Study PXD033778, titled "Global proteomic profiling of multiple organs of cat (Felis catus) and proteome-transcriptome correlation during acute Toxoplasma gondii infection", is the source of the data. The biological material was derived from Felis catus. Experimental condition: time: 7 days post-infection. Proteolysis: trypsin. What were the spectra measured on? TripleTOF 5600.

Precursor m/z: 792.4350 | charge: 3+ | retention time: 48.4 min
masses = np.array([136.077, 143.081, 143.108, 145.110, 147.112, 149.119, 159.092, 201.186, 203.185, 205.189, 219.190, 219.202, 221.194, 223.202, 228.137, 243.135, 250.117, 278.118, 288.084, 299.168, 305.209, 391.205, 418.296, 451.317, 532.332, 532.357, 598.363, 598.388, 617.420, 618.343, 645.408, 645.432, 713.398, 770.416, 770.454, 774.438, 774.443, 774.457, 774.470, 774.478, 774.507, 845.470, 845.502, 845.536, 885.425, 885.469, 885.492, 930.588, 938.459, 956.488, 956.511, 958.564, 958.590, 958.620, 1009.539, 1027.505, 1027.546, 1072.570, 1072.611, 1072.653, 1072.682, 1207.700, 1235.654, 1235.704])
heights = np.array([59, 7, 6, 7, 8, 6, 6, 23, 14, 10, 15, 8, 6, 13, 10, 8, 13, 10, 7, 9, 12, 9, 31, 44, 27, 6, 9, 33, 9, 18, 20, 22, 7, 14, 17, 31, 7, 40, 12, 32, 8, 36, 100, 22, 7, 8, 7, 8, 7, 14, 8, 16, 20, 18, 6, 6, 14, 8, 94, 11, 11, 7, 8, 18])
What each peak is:
- 845.502: b5
- 1072.611: b7
- 136.077: immonium Y
- 451.317: y1
- 598.388: y2
- 418.296: b1
- 532.332: b2
- 645.432: b3
- 958.590: b6
- 1235.704: b8
- 956.488: y6
- 1027.546: y7
- 774.470: b4
- 228.137: internal-NL
- 617.420: a3
- 885.469: y5
- 243.135: internal-LE
- 288.084: internal-DGD
- 143.081: internal-AA
- 1207.700: a8
- 1009.539: y7-H2O
Interpretation: (itraq8)-LNLEAINYLAADGDFK(itraq8)
P(correct): 99%
Calculated mass: 2374.2994 Da | Mass error: -6.8 ppm | Share of listed intensity explained: 50% | Bond coverage: 13 of 15 | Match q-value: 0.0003 | Organism: Felis catus | Observed mass: 2374.283 Da | Order not shown by the fragments: D12-D14